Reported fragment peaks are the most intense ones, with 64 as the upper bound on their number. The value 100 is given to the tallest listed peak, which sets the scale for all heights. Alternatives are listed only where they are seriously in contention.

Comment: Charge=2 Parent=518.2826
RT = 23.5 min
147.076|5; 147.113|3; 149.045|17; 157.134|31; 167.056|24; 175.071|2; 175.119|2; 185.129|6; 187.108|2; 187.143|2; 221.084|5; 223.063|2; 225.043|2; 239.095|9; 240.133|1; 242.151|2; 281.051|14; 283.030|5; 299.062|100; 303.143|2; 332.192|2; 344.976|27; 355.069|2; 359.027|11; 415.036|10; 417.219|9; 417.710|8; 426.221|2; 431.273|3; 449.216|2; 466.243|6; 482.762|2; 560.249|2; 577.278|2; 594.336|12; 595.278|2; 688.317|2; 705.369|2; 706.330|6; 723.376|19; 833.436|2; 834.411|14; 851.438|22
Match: ALQEYRQK 99%
Chemical formula: C45H74N14O14
Calculated monoisotopic mass: 1034.5509 Da
Error: -0.2 ppm
Intensity explained: 33%
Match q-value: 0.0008
Source protein: Clusterin (CLU, Q29482)
Position in protein: 438-445
Order taken from the database: R6-Q7
Peaks accounted for: y1 (147.113); a2 (157.134); b2 (185.129); y6-H2O++ (417.219); y6-NH3++ (417.710); y6++ (426.221); y3 (431.273); internal-EYR (449.216); y7++ (482.762); y4 (594.336); y5-H2O (705.369); y5 (723.376); y6-NH3 (834.411); y6 (851.438)

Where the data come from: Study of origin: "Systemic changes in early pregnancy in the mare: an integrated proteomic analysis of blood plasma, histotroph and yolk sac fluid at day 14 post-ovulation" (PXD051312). Material from Equus caballus was analysed. Digestion was done with trypsin. The spectra were recorded with HCD fragmentation.